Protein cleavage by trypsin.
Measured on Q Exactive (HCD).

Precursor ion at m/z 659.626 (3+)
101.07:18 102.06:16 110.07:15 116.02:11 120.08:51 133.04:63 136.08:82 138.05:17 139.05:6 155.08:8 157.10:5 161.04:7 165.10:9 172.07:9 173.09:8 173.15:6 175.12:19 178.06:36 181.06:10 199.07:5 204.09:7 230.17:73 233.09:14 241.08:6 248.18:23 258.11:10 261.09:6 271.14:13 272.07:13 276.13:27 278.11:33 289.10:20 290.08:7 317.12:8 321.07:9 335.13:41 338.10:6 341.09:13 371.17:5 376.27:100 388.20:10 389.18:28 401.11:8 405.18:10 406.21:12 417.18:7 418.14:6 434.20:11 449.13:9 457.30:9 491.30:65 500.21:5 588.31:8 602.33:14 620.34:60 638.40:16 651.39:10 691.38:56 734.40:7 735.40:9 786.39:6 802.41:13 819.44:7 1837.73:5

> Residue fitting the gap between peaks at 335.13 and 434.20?
The residue matching the gap of 99.07 is valine (V), residue mass 99.07.

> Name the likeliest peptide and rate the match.
YNGVFQEC(+57.02)C(+57.02)QAEDK(+229.16) [0.99]

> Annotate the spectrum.
101.07: Q immonium, 102.06: E immonium, 120.08: F immonium, 133.04: C(cam) immonium, 136.08: Y immonium, 157.10: internal-GV, 172.07: internal-NG, 230.17: intact tag, 258.11: internal-QE, 261.09: b2-NH3, 271.14: internal-NGV, 272.07: internal-EC(+57.02)-H2O, 276.13: internal-FQ, 278.11: b2, 289.10: internal-C(+57.02)Q, 290.08: internal-EC(+57.02), 317.12: b3-H2O, 321.07: internal-C(+57.02)C(+57.02), 335.13: b3, 376.27: y1, 405.18: internal-FQE, 406.21: a4, 417.18: b4-NH3, 418.14: internal-QEC(+57.02), 434.20: b4, 449.13: internal-C(+57.02)C(+57.02)Q, 491.30: y2, 602.33: y3-H2O, 620.34: y3, 691.38: y4, 802.41: y5-NH3, 819.44: y5

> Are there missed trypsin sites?
No, none.

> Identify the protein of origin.
Albumin (ALB, P02769, Bos taurus), residues 184 to 197.

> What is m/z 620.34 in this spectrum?
Ion y3 is the peak at m/z 620.34: the last 3 residues (EDK), charge 1+.